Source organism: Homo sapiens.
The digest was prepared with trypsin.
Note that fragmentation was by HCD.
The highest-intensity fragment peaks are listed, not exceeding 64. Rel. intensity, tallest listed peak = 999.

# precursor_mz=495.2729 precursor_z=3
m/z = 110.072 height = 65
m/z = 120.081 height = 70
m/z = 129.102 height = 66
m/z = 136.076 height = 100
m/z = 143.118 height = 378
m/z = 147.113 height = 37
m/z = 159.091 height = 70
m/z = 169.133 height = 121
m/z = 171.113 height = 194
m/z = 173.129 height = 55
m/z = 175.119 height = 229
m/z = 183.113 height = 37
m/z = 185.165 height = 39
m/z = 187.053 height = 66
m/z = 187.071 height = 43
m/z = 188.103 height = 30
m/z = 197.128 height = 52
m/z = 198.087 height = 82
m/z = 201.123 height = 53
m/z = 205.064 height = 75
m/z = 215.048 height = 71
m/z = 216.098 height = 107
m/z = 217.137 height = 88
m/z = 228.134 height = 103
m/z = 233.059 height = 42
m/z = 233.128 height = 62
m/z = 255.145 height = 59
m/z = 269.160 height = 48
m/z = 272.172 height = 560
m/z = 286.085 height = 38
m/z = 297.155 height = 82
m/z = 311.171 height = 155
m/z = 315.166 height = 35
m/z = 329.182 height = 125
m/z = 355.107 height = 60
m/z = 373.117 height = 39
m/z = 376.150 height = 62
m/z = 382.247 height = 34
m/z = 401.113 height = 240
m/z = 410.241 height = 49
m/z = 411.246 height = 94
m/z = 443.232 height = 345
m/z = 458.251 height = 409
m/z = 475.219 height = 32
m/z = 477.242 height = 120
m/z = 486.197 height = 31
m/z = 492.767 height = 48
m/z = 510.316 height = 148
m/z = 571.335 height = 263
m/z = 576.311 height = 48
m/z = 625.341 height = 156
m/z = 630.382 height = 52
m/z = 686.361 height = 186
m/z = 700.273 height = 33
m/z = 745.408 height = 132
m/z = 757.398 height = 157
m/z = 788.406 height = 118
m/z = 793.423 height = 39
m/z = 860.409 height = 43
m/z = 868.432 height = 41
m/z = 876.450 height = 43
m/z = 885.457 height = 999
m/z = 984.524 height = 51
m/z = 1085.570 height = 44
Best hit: AVINTVPYDVVHR selected as M+1
Confidence: 0.90
Modifications: none; Elemental formula: C67H107N19O19; Calculated monoisotopic mass: 1481.7991 Da; Explained intensity: 46%; Backbone bonds with an ion: 9 of 12; Species: Homo sapiens
Annotated peaks: 175.119 (y1) | 411.246 (y3) | 510.316 (y4) | 625.341 (y5) | 788.406 (y6) | 885.457 (y7) | 443.232 (y7²⁺) | 984.524 (y8) | 492.767 (y8²⁺) | 1085.570 (y9) | 171.113 (b2) | 868.432 (y7-NH3) | 143.118 (a2) | 297.155 (internal NTV-H2O) | 311.171 (internal INT-H2O) | 315.166 (internal NTV) | 329.182 (internal INT) | 376.150 (internal PYD) | 475.219 (internal VPYD) | 110.072 (immonium H) | 136.076 (immonium Y)